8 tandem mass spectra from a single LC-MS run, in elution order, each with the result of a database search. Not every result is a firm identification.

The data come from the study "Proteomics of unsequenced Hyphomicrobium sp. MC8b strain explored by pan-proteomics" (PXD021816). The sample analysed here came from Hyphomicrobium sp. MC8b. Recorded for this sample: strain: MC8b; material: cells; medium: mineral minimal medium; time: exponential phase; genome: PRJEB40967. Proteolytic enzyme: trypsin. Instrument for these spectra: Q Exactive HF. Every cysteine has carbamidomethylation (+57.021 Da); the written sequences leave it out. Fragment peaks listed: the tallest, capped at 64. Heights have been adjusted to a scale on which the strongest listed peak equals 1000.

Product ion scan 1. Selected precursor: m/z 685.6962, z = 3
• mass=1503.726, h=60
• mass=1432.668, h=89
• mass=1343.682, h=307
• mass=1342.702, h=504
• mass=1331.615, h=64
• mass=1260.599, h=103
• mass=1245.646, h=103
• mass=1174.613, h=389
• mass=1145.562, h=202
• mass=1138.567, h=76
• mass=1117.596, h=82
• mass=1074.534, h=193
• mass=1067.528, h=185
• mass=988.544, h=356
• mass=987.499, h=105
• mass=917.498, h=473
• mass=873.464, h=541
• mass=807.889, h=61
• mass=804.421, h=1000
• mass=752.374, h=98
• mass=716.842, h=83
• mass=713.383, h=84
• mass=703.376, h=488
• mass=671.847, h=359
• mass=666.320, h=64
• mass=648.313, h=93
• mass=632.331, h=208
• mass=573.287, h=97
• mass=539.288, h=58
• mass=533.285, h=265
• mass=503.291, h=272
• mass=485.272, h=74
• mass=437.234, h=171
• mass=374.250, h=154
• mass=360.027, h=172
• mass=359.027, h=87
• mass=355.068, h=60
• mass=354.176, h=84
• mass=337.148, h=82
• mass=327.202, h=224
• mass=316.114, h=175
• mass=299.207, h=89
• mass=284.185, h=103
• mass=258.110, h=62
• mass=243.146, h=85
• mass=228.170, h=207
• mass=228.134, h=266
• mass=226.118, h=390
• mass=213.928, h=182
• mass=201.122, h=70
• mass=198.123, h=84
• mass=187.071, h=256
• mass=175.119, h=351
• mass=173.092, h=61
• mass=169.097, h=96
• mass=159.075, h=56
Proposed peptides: no reliable match

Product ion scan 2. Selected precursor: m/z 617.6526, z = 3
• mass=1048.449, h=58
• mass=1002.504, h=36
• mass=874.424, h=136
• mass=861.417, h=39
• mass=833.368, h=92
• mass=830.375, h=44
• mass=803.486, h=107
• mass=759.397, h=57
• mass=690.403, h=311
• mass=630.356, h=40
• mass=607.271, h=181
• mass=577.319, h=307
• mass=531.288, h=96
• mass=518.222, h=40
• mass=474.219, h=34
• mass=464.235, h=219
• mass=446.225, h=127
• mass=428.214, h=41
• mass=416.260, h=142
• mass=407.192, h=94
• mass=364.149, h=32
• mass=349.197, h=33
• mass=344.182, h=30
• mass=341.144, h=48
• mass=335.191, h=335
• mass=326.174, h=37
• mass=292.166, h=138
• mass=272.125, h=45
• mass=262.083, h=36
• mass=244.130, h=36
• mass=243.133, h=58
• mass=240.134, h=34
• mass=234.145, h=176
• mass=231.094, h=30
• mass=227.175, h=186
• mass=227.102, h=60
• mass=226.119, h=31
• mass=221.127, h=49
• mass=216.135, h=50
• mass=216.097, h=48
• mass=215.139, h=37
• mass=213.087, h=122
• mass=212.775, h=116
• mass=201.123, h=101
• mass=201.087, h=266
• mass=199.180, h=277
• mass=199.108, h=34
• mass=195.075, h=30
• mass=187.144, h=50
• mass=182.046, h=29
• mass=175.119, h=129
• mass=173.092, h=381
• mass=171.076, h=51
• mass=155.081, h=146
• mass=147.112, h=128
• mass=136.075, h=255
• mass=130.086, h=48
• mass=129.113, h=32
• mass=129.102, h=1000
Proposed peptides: unknown

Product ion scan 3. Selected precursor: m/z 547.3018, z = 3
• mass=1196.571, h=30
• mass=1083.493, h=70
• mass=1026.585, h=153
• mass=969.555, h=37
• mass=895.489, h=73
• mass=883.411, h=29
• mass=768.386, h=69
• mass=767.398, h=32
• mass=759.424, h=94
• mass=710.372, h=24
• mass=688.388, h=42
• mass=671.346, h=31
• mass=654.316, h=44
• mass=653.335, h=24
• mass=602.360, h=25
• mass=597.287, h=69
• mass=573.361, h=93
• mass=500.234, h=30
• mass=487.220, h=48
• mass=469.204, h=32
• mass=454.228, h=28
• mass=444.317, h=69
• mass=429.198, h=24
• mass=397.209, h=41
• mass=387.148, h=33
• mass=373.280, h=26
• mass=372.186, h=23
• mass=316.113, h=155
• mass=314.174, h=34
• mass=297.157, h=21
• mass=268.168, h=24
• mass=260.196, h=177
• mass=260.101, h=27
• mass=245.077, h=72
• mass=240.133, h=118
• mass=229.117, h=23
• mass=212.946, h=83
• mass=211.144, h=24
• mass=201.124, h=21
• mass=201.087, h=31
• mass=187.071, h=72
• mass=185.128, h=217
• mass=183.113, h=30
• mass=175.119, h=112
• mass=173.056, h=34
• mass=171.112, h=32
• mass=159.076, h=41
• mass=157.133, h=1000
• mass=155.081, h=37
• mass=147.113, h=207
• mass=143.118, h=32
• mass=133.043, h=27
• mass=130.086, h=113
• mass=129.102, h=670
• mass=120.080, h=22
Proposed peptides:
1. ALN(deam)GEKGPLADEAIIK	probable, 90%
Formula: C72H122N18O25
Intensity explained: 79%
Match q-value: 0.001
Peak identities: 147.113 y1; 260.196 y2; 373.280 y3; 444.317 y4; 573.361 y5; 688.388 y6; 759.424 y7; 969.555 y9; 1026.585 y10; 185.128 b2; 768.386 b8; 1196.571 b12; 129.102 y1-H2O; 130.086 y1-NH3; 597.287 b6-NH3; 654.316 b7-NH3; 157.133 a2; 155.081 internal GP; 159.076 internal GE-CO; 173.056 internal N(deam)G; 187.071 internal GE; 201.087 internal EA; 201.124 internal LN(deam)-CO; 211.144 internal PL; 229.117 internal LN(deam); 245.077 internal DE; 314.174 internal EAI; 316.113 internal ADE; 372.186 internal GEKG; 387.148 internal ADEA; 397.209 internal PLAD; 429.198 internal LADE

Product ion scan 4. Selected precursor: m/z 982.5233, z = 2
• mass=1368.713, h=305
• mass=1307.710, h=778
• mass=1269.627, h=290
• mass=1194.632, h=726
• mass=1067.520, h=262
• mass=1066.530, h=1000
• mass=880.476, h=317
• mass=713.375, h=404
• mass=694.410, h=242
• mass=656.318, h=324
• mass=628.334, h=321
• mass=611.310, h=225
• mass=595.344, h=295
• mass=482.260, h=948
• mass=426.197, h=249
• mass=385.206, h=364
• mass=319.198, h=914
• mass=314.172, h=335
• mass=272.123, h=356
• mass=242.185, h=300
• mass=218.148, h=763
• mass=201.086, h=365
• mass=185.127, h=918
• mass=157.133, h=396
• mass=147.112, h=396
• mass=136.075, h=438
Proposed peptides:
1. LAEADGVLKADGEVIYTAK at M+1	secure, 99%
Formula: C87H143N21O30
Intensity explained: 88%
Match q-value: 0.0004
Peak identities: 147.112 y1; 218.148 y2; 319.198 y3; 482.260 y4; 595.344 y5; 694.410 y6; 880.476 y8; 1066.530 y10; 1194.632 y11; 1307.710 y12; 185.127 b2; 314.172 b3; 385.206 b4; 656.318 b7; 1269.627 b13; 1368.713 b14; 157.133 a2; 201.086 internal AE; 242.185 internal LK; 272.123 internal AEA; 136.075 imm. Y

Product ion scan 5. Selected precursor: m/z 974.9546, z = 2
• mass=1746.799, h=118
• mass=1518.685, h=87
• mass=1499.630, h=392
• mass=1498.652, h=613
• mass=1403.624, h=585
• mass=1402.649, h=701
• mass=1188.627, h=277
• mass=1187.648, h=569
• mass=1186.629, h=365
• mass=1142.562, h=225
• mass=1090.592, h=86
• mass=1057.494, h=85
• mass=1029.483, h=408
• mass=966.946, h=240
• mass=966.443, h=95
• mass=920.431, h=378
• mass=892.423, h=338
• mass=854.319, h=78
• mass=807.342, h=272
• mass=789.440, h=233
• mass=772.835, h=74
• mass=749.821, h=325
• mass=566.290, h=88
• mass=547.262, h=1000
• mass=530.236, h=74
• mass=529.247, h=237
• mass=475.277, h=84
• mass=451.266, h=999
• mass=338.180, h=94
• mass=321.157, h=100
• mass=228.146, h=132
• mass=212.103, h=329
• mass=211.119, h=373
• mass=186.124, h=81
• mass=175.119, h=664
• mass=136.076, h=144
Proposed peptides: no confident match

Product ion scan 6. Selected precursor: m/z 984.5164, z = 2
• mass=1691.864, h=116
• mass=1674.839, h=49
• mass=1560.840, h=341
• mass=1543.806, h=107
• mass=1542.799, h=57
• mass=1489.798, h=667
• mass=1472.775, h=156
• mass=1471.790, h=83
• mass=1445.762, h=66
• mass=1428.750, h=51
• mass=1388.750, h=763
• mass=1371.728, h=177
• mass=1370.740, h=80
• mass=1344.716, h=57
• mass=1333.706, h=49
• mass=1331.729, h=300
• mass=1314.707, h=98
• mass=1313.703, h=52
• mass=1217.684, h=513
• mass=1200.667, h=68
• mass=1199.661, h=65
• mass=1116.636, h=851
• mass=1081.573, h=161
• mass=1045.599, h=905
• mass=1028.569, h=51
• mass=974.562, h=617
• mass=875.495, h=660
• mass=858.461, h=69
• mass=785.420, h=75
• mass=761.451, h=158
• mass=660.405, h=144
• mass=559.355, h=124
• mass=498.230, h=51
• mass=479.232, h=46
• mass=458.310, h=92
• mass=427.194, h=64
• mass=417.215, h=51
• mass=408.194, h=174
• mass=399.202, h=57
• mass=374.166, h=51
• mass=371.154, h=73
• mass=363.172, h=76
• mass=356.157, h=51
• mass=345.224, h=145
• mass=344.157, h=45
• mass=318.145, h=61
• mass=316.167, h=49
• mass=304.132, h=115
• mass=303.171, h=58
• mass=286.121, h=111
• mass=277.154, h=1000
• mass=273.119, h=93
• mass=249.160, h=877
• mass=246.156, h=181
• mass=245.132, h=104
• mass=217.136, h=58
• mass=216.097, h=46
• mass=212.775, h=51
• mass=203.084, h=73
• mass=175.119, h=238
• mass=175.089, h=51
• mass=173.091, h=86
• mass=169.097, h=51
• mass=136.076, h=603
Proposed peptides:
1. YLEATGNTAAVNTTTLVAR at M+2	secure, 99%
Formula: C84H140N24O30
Intensity explained: 82%
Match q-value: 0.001
Peak identities: 175.119 y1; 246.156 y2; 345.224 y3; 458.310 y4; 559.355 y5; 660.405 y6; 761.451 y7; 875.495 y8; 974.562 y9; 1045.599 y10; 1116.636 y11; 1217.684 y12; 1331.729 y13; 1388.750 y14; 1489.798 y15; 1560.840 y16; 277.154 b2; 858.461 y8-NH3; 1028.569 y10-NH3; 1200.667 y12-NH3; 1314.707 y13-NH3; 1370.740 y14-H2O; 1371.728 y14-NH3; 1471.790 y15-H2O; 1472.775 y15-NH3; 1543.806 y16-NH3; 249.160 a2; 173.091 internal AT; 216.097 internal NT; 273.119 internal TGN; 344.157 internal ATGN; 374.166 internal TGNT; 136.076 imm. Y

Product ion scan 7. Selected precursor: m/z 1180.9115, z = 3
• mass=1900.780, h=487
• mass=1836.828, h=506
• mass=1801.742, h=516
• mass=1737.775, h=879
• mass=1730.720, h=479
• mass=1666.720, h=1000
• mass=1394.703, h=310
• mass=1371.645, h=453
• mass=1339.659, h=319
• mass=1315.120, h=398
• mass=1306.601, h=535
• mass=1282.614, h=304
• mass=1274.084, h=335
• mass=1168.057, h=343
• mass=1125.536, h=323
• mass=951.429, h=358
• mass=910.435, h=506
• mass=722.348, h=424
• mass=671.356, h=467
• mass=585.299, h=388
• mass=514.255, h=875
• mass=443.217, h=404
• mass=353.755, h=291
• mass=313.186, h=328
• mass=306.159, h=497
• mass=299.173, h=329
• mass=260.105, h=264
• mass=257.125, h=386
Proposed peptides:
1. AVALGMQQIQTGAASIVVAGGQESM(ox)SQSTHAAHMR at M+1	outside chance, 35%
2. AVALGMQQIQ(deam)TGAASIVVAGGQESM(ox)SQSTHAAHMR	outside chance, 30%
3. AVALGMQQIQTGAASIVVAGGQ(deam)ESM(ox)SQSTHAAHMR	outside chance, 15%
4. AVALGM(ox)QQIQTGAASIVVAGGQESMSQSTHAAHMR at M+1	outside chance, 5%
5. other	outside chance, 15%
Peak identities (first sequence): 306.159 y2; 443.217 y3; 514.255 y4; 585.299 y5; 722.348 y6; 910.435 y8; 1125.536 y10; 1730.720 y16; 1801.742 y17; 671.356 b7; 1737.775 y17-CH4SO; 1836.828 y18-CH4SO

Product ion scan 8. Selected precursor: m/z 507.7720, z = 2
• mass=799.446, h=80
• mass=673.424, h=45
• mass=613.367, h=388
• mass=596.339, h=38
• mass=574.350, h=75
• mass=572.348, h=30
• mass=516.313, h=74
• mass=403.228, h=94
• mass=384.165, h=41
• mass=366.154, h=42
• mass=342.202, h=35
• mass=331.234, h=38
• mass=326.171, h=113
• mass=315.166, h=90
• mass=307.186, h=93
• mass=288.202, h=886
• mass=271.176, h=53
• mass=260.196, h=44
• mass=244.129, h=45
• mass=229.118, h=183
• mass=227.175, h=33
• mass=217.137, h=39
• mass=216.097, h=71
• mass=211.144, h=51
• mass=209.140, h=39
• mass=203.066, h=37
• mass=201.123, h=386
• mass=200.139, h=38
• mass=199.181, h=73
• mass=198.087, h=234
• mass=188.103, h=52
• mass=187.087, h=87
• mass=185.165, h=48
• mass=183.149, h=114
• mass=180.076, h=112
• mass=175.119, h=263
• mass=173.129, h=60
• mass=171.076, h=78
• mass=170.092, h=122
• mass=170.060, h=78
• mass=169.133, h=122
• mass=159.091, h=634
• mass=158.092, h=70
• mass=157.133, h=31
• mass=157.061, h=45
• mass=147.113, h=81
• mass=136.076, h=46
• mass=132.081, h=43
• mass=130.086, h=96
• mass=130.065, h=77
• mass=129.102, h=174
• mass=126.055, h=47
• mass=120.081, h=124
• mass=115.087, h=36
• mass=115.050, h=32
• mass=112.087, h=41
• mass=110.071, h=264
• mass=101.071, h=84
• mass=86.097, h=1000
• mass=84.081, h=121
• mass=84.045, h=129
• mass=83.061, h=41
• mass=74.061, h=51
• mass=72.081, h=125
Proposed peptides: no reliable match